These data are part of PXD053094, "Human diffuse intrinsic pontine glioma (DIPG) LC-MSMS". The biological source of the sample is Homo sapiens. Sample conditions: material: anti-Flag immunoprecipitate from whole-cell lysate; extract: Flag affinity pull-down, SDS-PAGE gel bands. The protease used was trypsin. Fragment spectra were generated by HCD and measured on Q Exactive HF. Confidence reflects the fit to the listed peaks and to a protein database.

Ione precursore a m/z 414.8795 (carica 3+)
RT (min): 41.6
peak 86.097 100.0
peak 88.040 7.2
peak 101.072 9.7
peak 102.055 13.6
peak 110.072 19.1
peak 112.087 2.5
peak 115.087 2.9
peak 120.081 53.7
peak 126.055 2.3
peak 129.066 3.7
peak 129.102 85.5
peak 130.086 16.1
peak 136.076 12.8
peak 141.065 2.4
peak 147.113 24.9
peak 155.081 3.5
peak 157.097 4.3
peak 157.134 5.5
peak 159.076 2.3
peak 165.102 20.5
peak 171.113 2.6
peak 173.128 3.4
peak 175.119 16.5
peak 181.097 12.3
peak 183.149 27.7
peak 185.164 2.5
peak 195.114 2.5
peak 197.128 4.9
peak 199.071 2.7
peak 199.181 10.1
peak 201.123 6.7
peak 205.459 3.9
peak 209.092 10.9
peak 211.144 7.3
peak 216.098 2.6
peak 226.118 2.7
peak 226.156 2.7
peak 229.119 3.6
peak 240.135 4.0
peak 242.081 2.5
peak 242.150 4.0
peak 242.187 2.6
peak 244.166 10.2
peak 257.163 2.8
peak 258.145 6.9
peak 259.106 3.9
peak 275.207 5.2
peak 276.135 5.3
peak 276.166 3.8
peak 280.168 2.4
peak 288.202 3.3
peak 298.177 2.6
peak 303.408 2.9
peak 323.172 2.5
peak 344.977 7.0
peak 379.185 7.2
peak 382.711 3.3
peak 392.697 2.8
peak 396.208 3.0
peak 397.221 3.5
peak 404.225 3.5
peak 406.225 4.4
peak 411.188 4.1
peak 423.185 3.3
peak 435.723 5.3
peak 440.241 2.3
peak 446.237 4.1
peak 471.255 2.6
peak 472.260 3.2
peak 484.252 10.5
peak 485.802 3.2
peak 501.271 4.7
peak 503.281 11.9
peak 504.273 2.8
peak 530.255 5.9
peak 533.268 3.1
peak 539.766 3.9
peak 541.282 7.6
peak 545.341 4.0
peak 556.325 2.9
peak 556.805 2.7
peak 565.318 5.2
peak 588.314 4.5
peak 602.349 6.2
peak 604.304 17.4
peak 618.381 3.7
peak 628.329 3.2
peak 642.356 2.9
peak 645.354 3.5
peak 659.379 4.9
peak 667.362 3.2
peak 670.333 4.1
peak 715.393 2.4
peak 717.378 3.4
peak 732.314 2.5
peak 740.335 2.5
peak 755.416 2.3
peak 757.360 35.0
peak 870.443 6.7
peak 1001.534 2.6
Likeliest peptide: FQPISEHQTR [99%]
Modifications: none
Elemental formula: C54H83N17O17
Precursor mass error: +1.1 ppm
Bond coverage: 8 of 9
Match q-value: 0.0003
Taxon: Homo sapiens
Observed mass: 1241.617 Da
Stretches of unproven order: F1-Q2
What each peak is:
| m/z | ion |
|---|---|
| 86.10 | imm L/I |
| 120.08 | imm F |
| 757.36 | y6 |
| 110.07 | imm H |
| 175.12 | y1 |
| 102.06 | imm E |
| 484.25 | y8++ |
| 101.07 | imm Q |
| 541.28 | y4 |
| 379.19 | y6++ |
| 870.44 | y7 |
| 276.14 | b2 |
| 435.72 | y7++ |
| 670.33 | y5 |
| 539.77 | y9-NH3++ |
| 259.11 | b2-NH3 |
| 276.17 | y2 |
| 404.23 | y3 |
| 298.18 | PIS internal |
| 740.34 | y6-NH3 |
| 112.09 | imm R-NH3 |
| 323.17 | y8+++ |
| 280.17 | PIS-H2O internal |